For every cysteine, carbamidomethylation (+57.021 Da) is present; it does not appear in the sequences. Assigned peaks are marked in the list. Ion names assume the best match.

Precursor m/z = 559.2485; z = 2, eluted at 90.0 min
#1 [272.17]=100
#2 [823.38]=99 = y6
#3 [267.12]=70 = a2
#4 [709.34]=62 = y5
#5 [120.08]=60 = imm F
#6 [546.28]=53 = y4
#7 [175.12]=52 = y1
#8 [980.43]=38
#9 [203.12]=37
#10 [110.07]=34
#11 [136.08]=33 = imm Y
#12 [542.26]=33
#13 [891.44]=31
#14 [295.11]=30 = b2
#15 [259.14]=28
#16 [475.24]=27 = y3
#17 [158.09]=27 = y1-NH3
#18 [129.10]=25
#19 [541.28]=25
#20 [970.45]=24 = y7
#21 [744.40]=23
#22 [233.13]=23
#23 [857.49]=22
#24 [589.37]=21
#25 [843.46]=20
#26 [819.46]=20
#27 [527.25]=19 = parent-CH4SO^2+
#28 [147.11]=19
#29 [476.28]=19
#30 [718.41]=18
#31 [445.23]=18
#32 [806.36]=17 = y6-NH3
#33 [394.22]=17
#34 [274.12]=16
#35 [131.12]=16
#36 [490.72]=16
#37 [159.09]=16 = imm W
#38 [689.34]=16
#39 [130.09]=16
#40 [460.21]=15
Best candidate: M(ox)FNYANWR
Confidence in the match: firm, 99%
Alternatives: none in contention
Modifications: oxidation on M1 | Chemical formula: C51H68N14O13S | Calculated monoisotopic mass: 1116.4811 Da | Precursor mass error: +1.2 ppm | Organism: Gallus gallus | Neutral mass: 1116.482 Da

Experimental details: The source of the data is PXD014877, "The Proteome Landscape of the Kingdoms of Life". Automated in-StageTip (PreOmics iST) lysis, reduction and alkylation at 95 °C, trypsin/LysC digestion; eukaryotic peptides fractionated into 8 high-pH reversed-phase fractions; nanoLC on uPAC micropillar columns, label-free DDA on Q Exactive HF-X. The sample: organism: Gallus gallus; fraction: high-pH fraction 7. Enzyme: trypsin. Fragmentation by HCD.